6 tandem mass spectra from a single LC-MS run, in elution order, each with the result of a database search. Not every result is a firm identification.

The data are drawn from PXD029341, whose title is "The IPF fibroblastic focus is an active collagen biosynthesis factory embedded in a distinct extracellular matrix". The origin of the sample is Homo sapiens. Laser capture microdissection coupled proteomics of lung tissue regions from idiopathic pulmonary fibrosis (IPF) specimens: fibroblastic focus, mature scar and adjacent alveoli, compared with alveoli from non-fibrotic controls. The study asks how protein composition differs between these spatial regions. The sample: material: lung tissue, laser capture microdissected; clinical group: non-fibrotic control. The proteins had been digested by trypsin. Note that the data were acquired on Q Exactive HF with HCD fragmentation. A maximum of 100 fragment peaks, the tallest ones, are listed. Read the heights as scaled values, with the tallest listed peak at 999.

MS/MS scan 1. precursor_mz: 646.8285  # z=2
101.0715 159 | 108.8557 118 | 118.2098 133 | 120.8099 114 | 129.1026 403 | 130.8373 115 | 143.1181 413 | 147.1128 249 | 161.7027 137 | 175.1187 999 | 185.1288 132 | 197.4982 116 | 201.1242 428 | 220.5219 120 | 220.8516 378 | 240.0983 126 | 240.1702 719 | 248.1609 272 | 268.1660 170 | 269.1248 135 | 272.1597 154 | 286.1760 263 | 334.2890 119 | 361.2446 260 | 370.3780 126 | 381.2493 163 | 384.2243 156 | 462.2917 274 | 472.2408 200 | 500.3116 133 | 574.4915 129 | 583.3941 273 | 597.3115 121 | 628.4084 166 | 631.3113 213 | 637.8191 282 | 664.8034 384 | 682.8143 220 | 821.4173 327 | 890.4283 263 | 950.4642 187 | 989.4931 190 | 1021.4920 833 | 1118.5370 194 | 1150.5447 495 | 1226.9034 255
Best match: K[Methyl]EAESSPFVER
Match confidence: 0.90
PTMs: methylation on K1
Formula: C56H89N15O20
Measured neutral mass: 1291.642 Da
Peak annotations: 175.1187 (y1); 1021.4920 (y9); 1150.5447 (y10); 821.4173 (y7); 637.8191 (precursor-H2O^2); 890.4283 (b8); 472.2408 (b4); 1118.5370 (b10); 989.4931 (b9); 950.4642 (y8); 272.1597 (b2)

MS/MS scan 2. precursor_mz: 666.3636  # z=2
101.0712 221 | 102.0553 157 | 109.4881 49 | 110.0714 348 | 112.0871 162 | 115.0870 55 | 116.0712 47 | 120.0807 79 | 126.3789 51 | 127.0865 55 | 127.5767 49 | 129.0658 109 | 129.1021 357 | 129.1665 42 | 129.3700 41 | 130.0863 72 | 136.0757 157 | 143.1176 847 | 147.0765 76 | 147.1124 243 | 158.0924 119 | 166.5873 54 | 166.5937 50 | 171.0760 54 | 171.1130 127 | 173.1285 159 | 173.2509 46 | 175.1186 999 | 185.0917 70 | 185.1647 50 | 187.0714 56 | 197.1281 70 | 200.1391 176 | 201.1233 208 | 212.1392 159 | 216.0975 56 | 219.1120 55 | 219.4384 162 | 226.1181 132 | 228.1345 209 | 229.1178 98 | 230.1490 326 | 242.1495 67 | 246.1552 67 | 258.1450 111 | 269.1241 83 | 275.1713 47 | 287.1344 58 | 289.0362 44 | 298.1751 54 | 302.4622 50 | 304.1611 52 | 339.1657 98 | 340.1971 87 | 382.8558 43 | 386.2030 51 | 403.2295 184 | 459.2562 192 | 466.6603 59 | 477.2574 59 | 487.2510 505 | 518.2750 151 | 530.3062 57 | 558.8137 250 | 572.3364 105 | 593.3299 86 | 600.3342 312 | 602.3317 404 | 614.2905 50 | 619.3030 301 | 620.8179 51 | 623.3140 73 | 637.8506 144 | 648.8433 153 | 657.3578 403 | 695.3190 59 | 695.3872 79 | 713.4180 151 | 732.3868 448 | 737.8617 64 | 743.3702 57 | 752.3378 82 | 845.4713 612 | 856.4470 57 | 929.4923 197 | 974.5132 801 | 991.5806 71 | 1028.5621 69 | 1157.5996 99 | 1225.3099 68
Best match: GASK[Methyl]EILSEVER
Match confidence: 0.90
PTMs: methylation on K4
Formula: C56H98N16O21
Measured neutral mass: 1330.713 Da
Peak annotations: 175.1186 (y1); 974.5132 (y8); 845.4713 (y7); 487.2510 (b5); 732.3868 (y6); 602.3317 (y10^2); 657.3578 (precursor-H2O^2); 230.1490 (internal SK[Methyl]); 600.3342 (b6); 619.3030 (y5); 558.8137 (y9^2); 101.0712 (a2); 201.1233 (internal LS); 929.4923 (b9); 459.2562 (a5); 403.2295 (y3); 112.0871 (Imm-R-NH3); 173.1285 (internal LS-CO); 212.1392 (internal SK[Methyl]-H2O); 102.0553 (Imm-E); 713.4180 (b7); 637.8506 (y11^2); 158.0924 (y1-NH3); 129.0658 (b2); 572.3364 (a6); 1157.5996 (b11); 229.1178 (internal EV); 340.1971 (b4-H2O); 593.3299 (y10-H2O^2); 1028.5621 (b10); 287.1344 (y2-NH3); 216.0975 (b3); 304.1611 (y2); 386.2030 (y3-NH3)

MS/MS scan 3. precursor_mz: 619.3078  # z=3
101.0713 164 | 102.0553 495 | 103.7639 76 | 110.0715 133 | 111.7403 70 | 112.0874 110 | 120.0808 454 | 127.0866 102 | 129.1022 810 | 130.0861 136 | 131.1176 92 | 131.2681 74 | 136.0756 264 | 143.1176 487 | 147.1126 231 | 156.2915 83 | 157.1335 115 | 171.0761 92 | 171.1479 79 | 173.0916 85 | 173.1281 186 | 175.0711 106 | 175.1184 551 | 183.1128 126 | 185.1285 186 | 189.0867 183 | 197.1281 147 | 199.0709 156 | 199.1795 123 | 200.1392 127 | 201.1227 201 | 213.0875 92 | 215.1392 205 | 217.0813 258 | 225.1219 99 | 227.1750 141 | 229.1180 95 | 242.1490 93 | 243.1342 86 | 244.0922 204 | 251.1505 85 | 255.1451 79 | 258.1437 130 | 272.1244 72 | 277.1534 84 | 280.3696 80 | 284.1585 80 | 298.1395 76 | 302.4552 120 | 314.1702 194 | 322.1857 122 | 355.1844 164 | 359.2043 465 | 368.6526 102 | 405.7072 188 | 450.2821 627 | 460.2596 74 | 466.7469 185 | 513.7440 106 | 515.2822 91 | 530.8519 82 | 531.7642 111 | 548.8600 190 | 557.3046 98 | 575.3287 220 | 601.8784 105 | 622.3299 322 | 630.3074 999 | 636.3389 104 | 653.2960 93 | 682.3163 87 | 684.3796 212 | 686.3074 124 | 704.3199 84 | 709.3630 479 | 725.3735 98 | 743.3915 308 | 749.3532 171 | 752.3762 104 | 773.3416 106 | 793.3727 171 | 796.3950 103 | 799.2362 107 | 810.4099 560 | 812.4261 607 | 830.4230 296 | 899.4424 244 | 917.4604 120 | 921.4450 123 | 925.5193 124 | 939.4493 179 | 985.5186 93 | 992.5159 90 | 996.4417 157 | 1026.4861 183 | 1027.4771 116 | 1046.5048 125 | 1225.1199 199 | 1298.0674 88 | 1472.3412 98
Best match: unassigned
Measured neutral mass: 1854.902 Da

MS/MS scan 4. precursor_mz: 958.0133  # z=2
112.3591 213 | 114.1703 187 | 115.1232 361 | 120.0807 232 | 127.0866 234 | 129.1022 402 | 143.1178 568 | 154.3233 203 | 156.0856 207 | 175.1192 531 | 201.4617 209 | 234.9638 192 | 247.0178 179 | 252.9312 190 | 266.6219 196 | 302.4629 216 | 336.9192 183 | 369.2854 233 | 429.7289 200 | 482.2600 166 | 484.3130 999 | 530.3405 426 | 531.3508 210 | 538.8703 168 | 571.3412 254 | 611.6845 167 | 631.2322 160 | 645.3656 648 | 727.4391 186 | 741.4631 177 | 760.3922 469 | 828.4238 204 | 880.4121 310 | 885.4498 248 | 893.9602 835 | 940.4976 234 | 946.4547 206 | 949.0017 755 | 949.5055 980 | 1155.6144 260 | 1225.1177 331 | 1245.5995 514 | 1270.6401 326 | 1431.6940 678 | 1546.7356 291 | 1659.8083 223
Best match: K[Methyl]ILDSVGIEADDDRLNK
Match confidence: 0.75
Next best: anything else (prob. 0.25)
Measured neutral mass: 1914.012 Da
Peak annotations: 484.3130 (b4); 949.5055 (precursor-NH3^2); 949.0017 (precursor-H2O^2); 1431.6940 (y13); 645.3656 (y5); 1245.5995 (y11); 760.3922 (y6); 530.3405 (y4); 129.1022 (y1-H2O); 115.1232 (a1); 1270.6401 (b12); 1546.7356 (y14); 1155.6144 (b11); 571.3412 (b5); 369.2854 (b3); 1659.8083 (y15); 946.4547 (y8); 727.4391 (b7)

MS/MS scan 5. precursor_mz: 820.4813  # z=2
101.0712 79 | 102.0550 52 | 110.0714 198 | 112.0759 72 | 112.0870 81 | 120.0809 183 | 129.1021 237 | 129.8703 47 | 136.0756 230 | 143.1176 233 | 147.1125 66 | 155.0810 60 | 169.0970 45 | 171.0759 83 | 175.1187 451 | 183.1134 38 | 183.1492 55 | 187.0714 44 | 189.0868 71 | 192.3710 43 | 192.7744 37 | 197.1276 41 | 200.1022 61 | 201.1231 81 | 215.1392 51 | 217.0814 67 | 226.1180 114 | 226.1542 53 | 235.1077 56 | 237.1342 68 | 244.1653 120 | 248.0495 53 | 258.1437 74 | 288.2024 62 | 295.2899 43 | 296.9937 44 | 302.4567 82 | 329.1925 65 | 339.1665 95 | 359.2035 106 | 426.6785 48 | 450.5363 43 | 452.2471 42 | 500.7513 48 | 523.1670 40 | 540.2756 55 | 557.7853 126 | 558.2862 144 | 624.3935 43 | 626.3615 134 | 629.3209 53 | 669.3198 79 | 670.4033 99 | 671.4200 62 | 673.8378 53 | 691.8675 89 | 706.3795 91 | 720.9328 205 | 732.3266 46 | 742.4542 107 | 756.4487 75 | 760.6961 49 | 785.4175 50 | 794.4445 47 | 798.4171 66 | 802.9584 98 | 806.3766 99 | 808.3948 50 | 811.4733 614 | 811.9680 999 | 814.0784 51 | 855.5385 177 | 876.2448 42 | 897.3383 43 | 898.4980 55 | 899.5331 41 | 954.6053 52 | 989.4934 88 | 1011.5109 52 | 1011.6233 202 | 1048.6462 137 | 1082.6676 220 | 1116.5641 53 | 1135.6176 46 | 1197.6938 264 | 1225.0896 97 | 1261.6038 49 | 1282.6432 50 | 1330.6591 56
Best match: QATK[Methyl]DAGVIAGLNVLR
Match confidence: 0.90
PTMs: methylation on K4
Formula: C71H126N22O22
Measured neutral mass: 1638.948 Da
Peak annotations: 811.9680 (precursor-NH3^2); 811.4733 (precursor-H2O^2); 175.1187 (y1); 1197.6938 (y12); 1082.6676 (y11); 720.9328 (y14^2); 1011.6233 (y10); 855.5385 (y8); 558.2862 (b5); 244.1653 (internal TK[Methyl]); 742.4542 (y7); 670.4033 (y13^2); 112.0870 (Imm-R-NH3); 101.0712 (a1); 669.3198 (b7-NH3); 756.4487 (y15^2); 258.1437 (internal K[Methyl]D); 288.2024 (y2); 671.4200 (y6); 200.1022 (b2); 898.4980 (b9); 540.2756 (b5-H2O); 629.3209 (b6); 226.1542 (internal TK[Methyl]-H2O); 954.6053 (y9); 785.4175 (b8); 187.0714 (internal DA)

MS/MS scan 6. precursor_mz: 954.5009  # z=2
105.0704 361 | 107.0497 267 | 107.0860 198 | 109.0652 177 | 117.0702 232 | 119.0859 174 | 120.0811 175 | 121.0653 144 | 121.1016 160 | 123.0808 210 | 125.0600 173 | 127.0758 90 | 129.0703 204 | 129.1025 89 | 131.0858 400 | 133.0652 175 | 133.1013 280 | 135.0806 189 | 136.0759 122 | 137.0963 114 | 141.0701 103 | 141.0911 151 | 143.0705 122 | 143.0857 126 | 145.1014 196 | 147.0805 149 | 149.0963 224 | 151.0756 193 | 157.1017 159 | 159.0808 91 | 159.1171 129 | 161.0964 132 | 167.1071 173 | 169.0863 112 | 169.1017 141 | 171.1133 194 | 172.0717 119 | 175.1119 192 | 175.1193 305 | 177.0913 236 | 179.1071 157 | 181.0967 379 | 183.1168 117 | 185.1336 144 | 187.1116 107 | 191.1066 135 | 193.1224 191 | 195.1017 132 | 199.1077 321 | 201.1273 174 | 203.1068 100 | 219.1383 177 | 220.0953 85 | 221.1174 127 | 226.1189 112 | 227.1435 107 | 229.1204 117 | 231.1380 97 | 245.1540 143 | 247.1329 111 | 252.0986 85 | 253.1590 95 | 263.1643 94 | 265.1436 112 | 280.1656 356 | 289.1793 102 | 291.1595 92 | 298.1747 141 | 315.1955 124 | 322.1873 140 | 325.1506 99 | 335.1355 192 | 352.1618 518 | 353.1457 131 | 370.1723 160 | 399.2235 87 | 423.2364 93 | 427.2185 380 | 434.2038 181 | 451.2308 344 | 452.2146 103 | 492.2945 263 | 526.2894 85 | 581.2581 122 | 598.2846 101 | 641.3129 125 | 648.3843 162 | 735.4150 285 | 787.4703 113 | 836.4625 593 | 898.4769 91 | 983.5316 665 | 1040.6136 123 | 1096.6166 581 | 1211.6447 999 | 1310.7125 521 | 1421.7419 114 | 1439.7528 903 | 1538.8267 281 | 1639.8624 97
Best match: GNPTVEVDLFTSK[Formyl]GLFR
Match confidence: 0.90
PTMs: formylation on K13
Formula: C86H134N22O27
Measured neutral mass: 1906.987 Da
Peak annotations: 1211.6447 (y10); 1439.7528 (y12); 983.5316 (y8); 836.4625 (y7); 1096.6166 (y9); 1310.7125 (y11); 352.1618 (b4-H2O); 427.2185 (internal PTVE); 280.1656 (internal PTV-H2O); 451.2308 (b5-H2O); 175.1193 (y1); 735.4150 (y6); 1538.8267 (y13); 492.2945 (y4); 120.0811 (Imm-F); 648.3843 (y5); 370.1723 (b4); 298.1747 (internal PTV); 322.1873 (y2); 353.1457 (b4-NH3); 641.3129 (internal PTVEVD); 581.2581 (b6-NH3); 172.0717 (b2); 1421.7419 (y12-H2O); 452.2146 (b5-NH3); 598.2846 (b6); 1639.8624 (y14); 252.0986 (b3-NH3); 526.2894 (internal PTVEV)